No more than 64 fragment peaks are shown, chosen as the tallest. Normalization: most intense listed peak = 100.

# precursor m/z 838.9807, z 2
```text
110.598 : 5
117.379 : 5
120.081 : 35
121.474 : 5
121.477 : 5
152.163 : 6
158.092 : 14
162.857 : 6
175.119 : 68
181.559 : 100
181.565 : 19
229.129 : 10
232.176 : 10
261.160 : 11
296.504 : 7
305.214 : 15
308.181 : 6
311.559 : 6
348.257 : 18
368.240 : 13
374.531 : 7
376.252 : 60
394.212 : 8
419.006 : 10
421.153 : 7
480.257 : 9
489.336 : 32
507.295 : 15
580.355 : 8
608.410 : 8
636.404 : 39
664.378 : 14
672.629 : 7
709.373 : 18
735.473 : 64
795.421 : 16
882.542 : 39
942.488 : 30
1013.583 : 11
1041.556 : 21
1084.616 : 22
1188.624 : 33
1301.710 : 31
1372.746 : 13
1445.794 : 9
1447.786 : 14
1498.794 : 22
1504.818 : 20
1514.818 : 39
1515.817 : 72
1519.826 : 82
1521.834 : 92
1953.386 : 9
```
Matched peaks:
- y1 +R, 175.12
- y4 +SFA, 480.26
- y6 +AL, 664.38
- y7 +M, 795.42
- y8 +F, 942.49
- y9 +V, 1041.56
- y10 +F, 1188.62
- y11 +L, 1301.71
- b1 +[+304.2071]-A, 376.25
- b2 +L, 489.34
- b3 +F, 636.40
- b4 +V, 735.47
- b5 +F, 882.54
- b6 +M, 1013.58
- b7 +A, 1084.62
- y1-NH3, 158.09
- y2-NH3, 229.13
- a1, 348.26
- a3, 608.41
- int. LF, 261.16
- int. FVF, 394.21
- int. LFVF, 507.30
- imm. F, 120.08
- whole tag, 305.21
Top candidate: [+304.2071]-ALFVFMALSFAR - near certain, 99%
Precursor error: +1.4 ppm
Bonds covered: 9 of 11
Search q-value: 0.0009
Precursor neutral mass: 1675.947 Da

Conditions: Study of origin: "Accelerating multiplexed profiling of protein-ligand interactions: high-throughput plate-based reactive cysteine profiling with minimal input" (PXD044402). The biological source of the sample is Homo sapiens. Recorded for this sample: strain: HEK293T; material: cell lysate; extract: DBIA-labelled cysteine peptides, streptavidin enrichment. The enzyme used for digestion was trypsin. Which instrument and fragmentation? Orbitrap Eclipse and HCD.